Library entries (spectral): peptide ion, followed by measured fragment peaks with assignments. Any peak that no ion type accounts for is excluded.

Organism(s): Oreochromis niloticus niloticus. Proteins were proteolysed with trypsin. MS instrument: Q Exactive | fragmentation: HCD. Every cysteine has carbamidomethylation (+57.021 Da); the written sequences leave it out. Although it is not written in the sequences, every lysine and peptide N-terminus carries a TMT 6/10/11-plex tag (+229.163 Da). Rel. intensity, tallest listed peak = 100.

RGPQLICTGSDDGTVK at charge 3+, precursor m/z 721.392
101.071 4 imm Q
133.043 10 imm C(cam)
226.119 4 internal PQ
230.170 100 whole tag
334.705 23 b4²⁺
376.275 77 y1
386.272 9 b1
391.246 18 b5²⁺
447.791 15 b6²⁺
448.291 16 b6²⁺ M+1
475.344 24 y2
527.804 15 b7²⁺
576.391 14 y3
606.838 4 b9²⁺
633.413 40 y4
651.377 13 b4-NH3
668.402 5 b4
707.867 15 b11²⁺
708.372 16 b11²⁺ M+1
715.390 9 prec-H2O³⁺
748.439 16 y5
764.465 8 b5-NH3
765.383 22 b12²⁺
781.486 15 b5
863.467 11 y6
866.576 12 a6
894.575 8 b6
950.498 9 y7
1007.515 16 y8
1108.571 10 y9
1268.601 8 y10
Assignment confidence: near certain

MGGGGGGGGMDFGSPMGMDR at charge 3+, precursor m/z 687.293
104.053 24 imm M
120.081 55 imm F
175.119 25 y1
230.170 100 whole tag
353.654 7 y6²⁺
478.209 9 y4
532.277 5 b4
589.297 8 b5
609.250 6 y5
703.338 8 b7
706.302 19 y6
760.358 9 b8
793.335 5 y7
817.382 26 b9
850.353 17 y8
1063.450 13 b11
Assignment confidence: near certain

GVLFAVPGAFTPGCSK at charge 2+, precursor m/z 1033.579
120.081 44 imm F
155.081 11 internal PG
226.118 19 internal PGA
230.170 100 whole tag
287.191 20 b1
358.264 17 a2
376.276 30 y1
386.259 37 b2
463.306 4 y2
471.348 8 a3
499.344 47 b3
618.417 9 a4
646.411 47 b4
717.449 89 b5
777.411 64 y5
788.521 11 a6
816.516 57 b6
878.460 11 y6
1153.586 4 y9
1250.639 55 y10
1349.704 3 y11
Assignment confidence: near certain